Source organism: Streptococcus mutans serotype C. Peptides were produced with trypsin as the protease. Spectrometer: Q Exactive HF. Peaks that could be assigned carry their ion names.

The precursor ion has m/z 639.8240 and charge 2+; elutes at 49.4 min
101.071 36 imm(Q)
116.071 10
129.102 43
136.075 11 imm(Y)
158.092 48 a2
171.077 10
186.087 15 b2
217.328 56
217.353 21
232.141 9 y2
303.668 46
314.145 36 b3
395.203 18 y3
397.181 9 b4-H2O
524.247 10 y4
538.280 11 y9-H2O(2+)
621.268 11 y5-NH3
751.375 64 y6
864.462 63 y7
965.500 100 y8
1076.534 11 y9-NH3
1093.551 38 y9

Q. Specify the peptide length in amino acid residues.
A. 11 amino acid residues.

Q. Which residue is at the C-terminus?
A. It is arginine (R).

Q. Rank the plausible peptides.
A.
1. NAQTLLNEYGR - 99%

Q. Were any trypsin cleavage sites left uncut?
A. There are none.

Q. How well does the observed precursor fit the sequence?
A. Error -2.3 ppm vs. calculated m/z 639.8255.

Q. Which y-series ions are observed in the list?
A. y2, y3, y4, y6, y7, y8 and y9.

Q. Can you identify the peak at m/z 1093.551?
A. m/z 1093.551 is labelled y9, which refers to the last 9 residues (QTLLNEYGR), charge 1+.